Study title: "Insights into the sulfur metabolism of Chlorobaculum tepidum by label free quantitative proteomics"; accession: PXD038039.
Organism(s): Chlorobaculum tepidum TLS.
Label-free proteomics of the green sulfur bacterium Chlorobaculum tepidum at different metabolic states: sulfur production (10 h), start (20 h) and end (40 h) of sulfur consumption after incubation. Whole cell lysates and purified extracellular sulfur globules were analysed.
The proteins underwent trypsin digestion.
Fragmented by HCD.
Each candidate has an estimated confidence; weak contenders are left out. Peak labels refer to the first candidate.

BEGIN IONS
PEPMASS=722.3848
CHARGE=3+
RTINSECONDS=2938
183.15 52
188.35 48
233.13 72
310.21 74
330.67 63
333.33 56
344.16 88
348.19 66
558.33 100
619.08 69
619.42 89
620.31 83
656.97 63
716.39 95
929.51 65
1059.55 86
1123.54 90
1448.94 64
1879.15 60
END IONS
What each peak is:
* 183.15 = a2
* 310.21 = b3
* 344.16 = internal PVM(ox)
* 348.19 = y3
* 558.33 = y5
* 619.42 = b6
* 620.31 = internal PVM(ox)YL
* 716.39 = y7
* 929.51 = b8
* 1059.55 = y10-CH4SO
* 1123.54 = y10
First choice: LPVLPVM(ox)YLPYM(ox)SAPISNK
Estimated probability: 90%
Mods: oxidation on M7 and oxidation on M12
Molecular formula: C101H161N21O27S2
Calculated mass: 2164.1312 Da
Precursor mass error: +0.6 ppm
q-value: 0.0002
Protein match: LPS-assembly protein LptD central domain-containing protein (CT0523, Q8KF09)
Taxon: Chlorobaculum tepidum